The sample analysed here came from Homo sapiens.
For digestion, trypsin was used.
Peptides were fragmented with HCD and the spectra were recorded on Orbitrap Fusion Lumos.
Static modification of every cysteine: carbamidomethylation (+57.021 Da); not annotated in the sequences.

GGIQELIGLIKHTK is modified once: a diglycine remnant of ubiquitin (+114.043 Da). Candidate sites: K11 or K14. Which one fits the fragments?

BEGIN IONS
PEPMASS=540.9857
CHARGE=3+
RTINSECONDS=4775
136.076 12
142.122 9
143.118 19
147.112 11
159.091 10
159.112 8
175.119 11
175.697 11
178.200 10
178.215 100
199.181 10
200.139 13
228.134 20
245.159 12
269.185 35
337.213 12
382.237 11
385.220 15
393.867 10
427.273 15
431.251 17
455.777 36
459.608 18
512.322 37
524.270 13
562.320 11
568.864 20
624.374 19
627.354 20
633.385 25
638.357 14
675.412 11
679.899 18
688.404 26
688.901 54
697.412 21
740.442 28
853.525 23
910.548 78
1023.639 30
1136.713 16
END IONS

The fragment evidence, y1 at 147.112 and y3 at 385.220, agrees with K11 but not with K14. The modification lies on K11, hence GGIQELIGLIK[+114.0429]HTK.

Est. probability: 98%
Peak identities: 910.548 y7, 688.901 y11-NH3++, 512.322 y8++, 455.777 y7++, 1023.639 y8, 740.442 y5, 688.404 y11-H2O++, 633.385 y10++, 853.525 y6, 697.412 y11++, 627.354 y4, 568.864 y9++, 228.134 b3, 624.374 y10-H2O++, 1136.713 y9, 385.220 y3, 427.273 y6++, 200.139 a3, 147.112 y1